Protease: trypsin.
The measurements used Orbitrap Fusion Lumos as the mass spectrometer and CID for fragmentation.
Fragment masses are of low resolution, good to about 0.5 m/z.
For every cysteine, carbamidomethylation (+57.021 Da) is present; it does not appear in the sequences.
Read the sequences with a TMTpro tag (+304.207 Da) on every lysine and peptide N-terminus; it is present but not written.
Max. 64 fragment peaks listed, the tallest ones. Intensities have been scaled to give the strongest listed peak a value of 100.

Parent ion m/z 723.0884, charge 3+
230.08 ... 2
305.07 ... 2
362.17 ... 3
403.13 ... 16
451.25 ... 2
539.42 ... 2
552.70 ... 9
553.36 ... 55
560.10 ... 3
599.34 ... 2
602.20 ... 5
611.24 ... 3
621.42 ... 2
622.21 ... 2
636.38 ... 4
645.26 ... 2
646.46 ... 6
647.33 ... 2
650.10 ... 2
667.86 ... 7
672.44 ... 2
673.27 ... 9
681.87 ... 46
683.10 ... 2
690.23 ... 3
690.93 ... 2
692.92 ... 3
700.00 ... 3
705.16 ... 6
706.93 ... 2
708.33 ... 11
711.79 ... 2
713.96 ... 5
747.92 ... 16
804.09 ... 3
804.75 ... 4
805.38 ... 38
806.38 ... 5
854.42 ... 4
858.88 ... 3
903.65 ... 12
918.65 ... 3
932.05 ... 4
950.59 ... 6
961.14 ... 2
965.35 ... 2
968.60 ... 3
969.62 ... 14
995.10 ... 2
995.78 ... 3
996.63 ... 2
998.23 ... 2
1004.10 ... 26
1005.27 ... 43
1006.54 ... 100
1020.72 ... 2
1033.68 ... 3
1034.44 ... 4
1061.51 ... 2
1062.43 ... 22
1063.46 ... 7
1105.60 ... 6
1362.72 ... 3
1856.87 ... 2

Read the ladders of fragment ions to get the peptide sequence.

The precursor, m/z 723.0884 with charge state 3+, has neutral mass 2166.243 Da.

y ladder (C-terminus first), start = water + proton (19.018):
y1 451.25: +432.23 = K(+304.21)
y2 611.24: +159.99 = C(+57.02)
y3 708.33: +97.09 = P
y4 805.38: +97.05 = P
y5 965.35: +159.97 = C(+57.02)
y6 1062.43: +97.08 = P
The last y ion falls 1104.82 short of MH+, which corresponds to a gap of unknown composition

b series (read from the N-terminus; start 1.007, a proton):
b1 362.17: +361.16 = G with the terminal +304.21
b3 560.10: +197.93 = a gap that may be P + T, or V + V (this step gives no order)
b5 1105.60: +545.50 = a gap that may be K(+304.21) + L/I (this step gives no order)
b7 1362.72: +257.12 = a gap that may be A + W, or C(+57.02) + P, or E + Q, or R + T (this step gives no order)

Reading, N- to C-terminus: G{197.93}{545.50}PCPPCK (unresolved stretches are given as masses).

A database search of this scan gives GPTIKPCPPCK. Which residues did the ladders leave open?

197.93 = PT (calculated 198.100)
545.50 = IK(tmtpro) (calculated 545.386)
Whole peptide: calculated 2166.247 Da, measured 2166.243.

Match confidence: very strong, 99%
Peak identities:
ion	m/z
b1	362.17
y4++	403.13
y1	451.25
b5++	553.36
b3	560.10
y2	611.24
b7++	681.87
y3-H2O	690.23
y3	708.33
y7++	747.92
y4	805.38
y4 isotope	806.38
b10++	858.88
y10++	903.65
y5	965.35
y6	1062.43
y6 isotope	1063.46
b5	1105.60
b7	1362.72